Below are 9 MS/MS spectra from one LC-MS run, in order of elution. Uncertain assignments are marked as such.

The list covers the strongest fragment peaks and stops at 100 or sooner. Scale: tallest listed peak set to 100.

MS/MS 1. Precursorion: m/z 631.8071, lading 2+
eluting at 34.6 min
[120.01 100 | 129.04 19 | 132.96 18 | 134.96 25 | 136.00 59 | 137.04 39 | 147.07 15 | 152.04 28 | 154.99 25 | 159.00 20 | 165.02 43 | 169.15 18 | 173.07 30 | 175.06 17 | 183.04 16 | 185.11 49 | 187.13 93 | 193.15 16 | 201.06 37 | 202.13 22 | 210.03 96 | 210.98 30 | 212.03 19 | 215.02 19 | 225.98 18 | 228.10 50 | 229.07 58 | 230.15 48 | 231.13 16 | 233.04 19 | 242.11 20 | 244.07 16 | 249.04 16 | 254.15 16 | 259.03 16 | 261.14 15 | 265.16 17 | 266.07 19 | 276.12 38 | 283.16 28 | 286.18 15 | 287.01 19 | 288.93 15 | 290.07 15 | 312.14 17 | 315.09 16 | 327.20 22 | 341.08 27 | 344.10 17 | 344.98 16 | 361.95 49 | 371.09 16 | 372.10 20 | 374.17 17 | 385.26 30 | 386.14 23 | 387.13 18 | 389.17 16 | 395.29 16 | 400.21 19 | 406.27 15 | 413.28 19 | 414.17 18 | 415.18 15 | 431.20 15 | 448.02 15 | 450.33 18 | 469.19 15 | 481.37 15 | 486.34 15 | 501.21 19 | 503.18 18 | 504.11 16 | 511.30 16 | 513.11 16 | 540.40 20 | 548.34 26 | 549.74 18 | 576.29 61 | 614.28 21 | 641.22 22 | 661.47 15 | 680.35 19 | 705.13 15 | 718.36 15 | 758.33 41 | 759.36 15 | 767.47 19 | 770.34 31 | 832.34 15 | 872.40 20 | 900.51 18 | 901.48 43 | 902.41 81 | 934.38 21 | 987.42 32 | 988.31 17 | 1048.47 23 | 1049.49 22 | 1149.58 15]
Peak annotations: no ion series assigned
Proposed peptide: unassigned

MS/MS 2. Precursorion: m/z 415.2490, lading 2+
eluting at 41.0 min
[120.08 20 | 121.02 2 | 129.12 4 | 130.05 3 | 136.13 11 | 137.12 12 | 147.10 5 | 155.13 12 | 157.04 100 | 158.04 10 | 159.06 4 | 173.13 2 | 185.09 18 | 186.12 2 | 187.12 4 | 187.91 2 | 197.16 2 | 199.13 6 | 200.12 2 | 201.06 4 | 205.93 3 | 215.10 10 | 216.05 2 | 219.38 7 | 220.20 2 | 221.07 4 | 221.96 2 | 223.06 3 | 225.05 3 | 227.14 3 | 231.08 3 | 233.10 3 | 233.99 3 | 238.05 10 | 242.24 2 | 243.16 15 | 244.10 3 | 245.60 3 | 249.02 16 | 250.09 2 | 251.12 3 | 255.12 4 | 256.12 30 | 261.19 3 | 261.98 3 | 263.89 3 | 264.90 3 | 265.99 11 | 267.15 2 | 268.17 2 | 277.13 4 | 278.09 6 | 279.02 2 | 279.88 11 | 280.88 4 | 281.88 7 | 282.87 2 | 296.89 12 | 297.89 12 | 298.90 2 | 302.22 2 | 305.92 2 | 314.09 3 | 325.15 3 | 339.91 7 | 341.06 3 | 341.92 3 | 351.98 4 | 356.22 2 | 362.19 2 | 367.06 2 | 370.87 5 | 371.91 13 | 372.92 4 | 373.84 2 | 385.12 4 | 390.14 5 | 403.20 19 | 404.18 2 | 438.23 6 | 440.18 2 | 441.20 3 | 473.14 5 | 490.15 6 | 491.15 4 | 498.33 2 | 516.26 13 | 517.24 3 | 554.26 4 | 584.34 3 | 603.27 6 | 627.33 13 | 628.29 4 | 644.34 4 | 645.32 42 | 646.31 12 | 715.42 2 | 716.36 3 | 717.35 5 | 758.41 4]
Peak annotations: no ion series assigned
Proposed peptide: no confident match

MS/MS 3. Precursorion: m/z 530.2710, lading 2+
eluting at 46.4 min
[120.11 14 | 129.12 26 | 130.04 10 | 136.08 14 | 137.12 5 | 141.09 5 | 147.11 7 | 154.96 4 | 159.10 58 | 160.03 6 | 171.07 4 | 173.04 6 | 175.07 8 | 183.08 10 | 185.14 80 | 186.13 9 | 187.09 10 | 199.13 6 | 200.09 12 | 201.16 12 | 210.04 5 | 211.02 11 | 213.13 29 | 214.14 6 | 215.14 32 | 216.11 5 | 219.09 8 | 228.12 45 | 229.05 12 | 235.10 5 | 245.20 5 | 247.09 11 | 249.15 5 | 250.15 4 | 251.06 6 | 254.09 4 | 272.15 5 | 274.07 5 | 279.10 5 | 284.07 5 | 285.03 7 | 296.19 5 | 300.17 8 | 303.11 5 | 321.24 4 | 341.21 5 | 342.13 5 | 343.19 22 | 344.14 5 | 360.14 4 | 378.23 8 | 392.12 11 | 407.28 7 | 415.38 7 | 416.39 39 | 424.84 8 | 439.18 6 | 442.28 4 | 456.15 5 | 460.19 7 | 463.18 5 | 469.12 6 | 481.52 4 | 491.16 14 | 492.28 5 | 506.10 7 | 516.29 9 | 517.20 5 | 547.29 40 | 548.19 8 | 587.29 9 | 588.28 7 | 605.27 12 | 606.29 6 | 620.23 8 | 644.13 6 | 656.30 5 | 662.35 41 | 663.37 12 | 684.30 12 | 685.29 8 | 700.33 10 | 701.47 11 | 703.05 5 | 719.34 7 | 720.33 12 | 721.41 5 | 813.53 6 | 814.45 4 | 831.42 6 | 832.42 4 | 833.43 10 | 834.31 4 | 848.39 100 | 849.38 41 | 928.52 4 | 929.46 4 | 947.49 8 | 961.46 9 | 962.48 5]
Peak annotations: no ion series assigned
Proposed peptide: no confident match

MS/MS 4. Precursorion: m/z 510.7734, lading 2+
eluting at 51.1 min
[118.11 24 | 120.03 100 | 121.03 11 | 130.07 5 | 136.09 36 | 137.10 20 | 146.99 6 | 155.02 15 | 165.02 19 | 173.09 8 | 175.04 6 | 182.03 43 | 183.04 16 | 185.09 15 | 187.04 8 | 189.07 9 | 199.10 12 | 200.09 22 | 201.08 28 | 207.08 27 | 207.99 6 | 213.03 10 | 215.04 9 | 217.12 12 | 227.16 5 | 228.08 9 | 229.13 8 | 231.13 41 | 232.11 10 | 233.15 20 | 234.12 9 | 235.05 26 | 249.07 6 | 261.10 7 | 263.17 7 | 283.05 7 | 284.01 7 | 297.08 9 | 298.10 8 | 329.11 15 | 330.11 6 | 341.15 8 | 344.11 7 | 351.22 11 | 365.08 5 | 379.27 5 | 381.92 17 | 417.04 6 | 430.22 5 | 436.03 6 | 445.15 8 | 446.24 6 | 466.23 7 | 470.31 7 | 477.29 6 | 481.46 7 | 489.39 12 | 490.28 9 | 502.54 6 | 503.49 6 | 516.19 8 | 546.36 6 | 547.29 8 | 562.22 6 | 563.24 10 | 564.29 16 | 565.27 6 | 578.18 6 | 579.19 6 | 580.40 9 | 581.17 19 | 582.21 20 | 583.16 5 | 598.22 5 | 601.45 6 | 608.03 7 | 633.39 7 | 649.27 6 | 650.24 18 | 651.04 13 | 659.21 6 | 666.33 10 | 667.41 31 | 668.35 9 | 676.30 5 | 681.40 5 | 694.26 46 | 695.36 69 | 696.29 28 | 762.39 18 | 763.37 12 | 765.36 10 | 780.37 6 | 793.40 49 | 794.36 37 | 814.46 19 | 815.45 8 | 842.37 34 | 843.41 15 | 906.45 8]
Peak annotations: no ion series assigned
Proposed peptide: no confident match

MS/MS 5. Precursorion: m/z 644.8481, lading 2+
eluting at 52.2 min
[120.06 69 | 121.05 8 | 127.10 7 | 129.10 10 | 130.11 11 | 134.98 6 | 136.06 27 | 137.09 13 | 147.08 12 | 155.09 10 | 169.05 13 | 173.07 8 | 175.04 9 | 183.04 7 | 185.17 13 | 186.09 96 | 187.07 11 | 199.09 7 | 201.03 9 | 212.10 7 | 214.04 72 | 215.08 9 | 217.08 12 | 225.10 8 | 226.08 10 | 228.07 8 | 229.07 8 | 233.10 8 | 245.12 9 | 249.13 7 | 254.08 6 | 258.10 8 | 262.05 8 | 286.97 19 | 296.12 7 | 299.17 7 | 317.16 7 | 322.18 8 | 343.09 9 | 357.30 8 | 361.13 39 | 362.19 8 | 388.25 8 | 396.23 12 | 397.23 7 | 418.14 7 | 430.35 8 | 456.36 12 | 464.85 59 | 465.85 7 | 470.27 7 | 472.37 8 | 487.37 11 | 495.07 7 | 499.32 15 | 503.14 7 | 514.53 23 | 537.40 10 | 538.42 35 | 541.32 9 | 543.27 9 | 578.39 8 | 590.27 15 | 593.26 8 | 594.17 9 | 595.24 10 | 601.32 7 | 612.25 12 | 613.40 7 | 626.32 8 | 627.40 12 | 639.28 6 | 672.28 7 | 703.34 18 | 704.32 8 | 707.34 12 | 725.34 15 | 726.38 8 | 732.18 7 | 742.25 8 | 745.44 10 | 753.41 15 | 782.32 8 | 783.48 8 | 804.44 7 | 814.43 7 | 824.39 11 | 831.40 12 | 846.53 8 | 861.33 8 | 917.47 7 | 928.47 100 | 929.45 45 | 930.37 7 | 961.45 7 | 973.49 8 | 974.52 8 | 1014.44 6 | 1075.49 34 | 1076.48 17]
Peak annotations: [(147.08, "y1 +K"), (388.25, "y3 +LQ"), (503.14, "y4 +D"), (590.27, "y5 +S"), (703.34, "y6 +L"), (831.40, "y7 +Q"), (928.47, "y8 +P"), (464.85, "y8++"), (1075.49, "y9 +F"), (538.42, "y9++"), (214.04, "b2 +NV"), (361.13, "b3 +F"), (1014.44, "b9"), (258.10, "y2-NH3"), (814.43, "y7-NH3"), (343.09, "b3-H2O"), (186.09, "a2"), (120.06, "immonium F"), (362.19, "b3 13C"), (704.32, "y6 13C"), (929.45, "y8 13C"), (1076.48, "y9 13C")]
Proposed peptide: NVFPQLSDLQK, confident

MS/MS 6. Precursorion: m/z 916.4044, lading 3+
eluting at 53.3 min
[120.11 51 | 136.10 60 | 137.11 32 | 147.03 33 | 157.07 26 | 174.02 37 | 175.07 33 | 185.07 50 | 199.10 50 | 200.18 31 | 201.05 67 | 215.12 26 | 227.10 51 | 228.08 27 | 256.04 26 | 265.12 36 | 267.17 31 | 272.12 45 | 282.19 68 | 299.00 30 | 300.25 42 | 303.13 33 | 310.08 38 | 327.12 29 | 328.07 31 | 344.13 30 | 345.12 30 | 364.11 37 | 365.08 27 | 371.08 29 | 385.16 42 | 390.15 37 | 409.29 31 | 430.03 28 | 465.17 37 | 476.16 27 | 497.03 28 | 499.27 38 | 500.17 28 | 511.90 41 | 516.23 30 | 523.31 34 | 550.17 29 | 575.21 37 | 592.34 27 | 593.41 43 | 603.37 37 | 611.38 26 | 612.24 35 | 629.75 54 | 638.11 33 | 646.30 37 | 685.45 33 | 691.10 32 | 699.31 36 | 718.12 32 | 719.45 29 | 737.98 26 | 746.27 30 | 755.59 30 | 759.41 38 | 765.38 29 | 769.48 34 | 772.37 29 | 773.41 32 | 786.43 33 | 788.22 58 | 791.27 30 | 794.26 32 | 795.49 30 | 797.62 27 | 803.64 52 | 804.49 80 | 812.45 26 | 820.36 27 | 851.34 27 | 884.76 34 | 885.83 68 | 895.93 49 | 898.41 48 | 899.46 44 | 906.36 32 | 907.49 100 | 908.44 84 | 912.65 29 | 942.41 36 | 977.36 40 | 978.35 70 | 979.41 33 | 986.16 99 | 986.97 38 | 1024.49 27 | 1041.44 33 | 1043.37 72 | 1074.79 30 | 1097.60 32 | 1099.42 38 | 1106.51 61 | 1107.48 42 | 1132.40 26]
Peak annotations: no ion series assigned
Proposed peptide: none found

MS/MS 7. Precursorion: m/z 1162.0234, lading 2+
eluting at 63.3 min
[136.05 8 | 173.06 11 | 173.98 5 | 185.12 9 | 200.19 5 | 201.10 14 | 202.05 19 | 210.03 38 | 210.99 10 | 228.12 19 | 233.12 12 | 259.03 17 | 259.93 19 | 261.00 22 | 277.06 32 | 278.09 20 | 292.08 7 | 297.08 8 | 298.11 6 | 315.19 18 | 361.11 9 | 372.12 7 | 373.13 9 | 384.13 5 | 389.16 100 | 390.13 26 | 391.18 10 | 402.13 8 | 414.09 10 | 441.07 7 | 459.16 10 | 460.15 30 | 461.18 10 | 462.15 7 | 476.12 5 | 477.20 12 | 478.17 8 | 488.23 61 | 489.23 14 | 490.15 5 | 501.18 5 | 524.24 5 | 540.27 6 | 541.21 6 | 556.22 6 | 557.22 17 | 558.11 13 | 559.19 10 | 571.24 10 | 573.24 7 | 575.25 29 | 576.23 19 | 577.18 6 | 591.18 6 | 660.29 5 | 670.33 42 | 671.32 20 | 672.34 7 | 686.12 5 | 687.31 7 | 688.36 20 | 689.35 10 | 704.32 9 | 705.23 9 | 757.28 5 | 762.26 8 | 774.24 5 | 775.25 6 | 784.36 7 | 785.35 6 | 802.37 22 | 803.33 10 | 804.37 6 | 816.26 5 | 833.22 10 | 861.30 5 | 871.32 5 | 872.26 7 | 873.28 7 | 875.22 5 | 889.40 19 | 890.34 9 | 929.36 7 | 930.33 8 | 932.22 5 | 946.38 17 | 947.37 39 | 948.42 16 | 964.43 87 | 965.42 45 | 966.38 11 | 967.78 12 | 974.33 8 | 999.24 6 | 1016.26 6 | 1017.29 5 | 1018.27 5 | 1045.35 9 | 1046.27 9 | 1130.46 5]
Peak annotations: no ion series assigned
Proposed peptide: not identified

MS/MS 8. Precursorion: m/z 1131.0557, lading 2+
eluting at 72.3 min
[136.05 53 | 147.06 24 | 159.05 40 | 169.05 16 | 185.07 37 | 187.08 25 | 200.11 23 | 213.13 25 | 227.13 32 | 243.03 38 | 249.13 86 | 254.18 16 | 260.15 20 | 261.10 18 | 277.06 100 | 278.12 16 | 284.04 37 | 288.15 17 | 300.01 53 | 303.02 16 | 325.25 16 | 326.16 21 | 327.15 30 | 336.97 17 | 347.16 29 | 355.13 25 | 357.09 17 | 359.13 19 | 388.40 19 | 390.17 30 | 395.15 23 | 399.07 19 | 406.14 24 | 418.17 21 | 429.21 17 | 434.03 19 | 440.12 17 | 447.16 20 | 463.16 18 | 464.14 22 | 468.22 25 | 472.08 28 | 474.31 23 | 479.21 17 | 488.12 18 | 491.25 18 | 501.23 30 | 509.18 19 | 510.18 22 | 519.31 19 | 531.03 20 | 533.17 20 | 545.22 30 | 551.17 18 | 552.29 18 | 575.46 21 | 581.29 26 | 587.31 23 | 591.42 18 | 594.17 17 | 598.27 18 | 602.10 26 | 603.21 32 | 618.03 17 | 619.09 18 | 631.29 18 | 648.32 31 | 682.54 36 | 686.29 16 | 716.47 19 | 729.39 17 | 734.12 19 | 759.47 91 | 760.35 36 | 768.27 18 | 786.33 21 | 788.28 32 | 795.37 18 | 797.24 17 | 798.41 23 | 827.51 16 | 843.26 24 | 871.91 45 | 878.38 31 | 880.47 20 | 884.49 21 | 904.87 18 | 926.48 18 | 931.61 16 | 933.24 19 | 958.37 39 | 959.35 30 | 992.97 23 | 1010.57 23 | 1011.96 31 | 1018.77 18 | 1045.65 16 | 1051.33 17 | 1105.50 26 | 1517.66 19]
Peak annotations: no ion series assigned
Proposed peptide: no reliable match

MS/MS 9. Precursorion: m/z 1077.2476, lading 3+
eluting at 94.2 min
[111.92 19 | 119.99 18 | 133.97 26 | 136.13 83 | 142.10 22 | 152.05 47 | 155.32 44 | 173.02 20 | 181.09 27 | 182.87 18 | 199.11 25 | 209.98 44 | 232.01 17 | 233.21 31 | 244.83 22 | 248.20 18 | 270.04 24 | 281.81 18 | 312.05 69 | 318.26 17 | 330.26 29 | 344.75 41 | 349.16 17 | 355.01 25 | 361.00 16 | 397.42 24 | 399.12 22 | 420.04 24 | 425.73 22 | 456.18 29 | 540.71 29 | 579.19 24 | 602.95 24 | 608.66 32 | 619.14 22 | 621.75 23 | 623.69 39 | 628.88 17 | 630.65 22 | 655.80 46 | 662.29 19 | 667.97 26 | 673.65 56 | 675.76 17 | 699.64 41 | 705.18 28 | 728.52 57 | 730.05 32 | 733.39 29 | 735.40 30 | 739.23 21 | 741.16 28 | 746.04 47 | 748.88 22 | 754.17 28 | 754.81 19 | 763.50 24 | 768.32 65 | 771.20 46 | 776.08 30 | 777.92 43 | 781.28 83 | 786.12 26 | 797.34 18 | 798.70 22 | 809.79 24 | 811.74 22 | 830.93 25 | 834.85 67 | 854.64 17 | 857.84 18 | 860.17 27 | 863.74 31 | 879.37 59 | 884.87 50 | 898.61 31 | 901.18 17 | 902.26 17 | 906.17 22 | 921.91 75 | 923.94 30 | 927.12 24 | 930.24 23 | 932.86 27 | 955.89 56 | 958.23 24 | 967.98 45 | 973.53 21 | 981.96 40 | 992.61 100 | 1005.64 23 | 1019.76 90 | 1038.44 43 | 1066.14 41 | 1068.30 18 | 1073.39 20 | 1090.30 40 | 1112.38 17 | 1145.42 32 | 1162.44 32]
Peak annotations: no ion series assigned
Proposed peptide: not identified

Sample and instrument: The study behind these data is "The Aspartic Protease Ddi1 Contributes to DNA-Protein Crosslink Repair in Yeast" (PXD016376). Sample from Saccharomyces cerevisiae. The study asks whether the conserved aspartic protease Ddi1 helps repair DNA-protein crosslinks in budding yeast. Chromatin from yeast lacking WSS1 and DDI1, complemented with either wild-type DDI1 or the protease-dead ddi1-D220A and treated with hydroxyurea, was compared by SILAC proteomics. Experimental condition: material: chromatin fraction. The peptides result from digestion with trypsin. Instrument: Orbitrap Fusion (fragmentation by HCD). The fragment scans are low resolution (about ±0.5 m/z).